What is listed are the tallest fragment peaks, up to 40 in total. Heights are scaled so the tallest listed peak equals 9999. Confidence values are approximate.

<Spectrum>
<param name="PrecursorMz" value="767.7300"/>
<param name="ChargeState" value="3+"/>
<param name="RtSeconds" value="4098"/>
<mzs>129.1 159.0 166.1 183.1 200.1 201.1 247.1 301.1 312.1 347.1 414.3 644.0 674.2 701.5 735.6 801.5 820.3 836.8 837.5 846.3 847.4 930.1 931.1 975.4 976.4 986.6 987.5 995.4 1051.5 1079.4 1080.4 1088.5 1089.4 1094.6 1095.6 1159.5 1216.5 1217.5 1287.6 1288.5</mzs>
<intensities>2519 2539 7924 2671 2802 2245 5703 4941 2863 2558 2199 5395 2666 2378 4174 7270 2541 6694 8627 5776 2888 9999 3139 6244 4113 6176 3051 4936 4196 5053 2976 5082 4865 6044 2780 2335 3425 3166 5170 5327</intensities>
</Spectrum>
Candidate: ISELE[Carbamidomethyl]ASIDSLRVENGDLQR
Conf.: 40%
Neutral mass: 2300.168 Da
Assigned peaks: y16(2+) = 930.1; y14(2+) = 801.5; y15(2+) = 836.8; y17(2+) = 986.6; y19(2+) = 1094.6; y11(2+) = 644.0; y18(2+) = 1051.5; b3-H2O = 312.1; b2-H2O = 183.1; y12(2+) = 701.5

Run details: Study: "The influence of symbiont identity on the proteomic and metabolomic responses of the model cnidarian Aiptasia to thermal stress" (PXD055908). Organism(s): Exaiptasia diaphana. The study asks how the identity of the dinoflagellate symbiont (native Breviolum minutum versus non-native Symbiodinium microadriaticum or Durusdinium trenchii) shapes the host proteome and metabolome response of the anemone Aiptasia to heat stress. Inoculated anemones were kept at control temperature or ramped to 32 °C, with 5 replicate jars per symbiont and temperature, and the host fraction was analysed. Conditions of this sample: material: host tissue fraction (symbionts removed). For digestion, trypsin was used. Instrument = Orbitrap Fusion Lumos; fragmentation = HCD. Expect fragment mass errors of up to 0.5 m/z.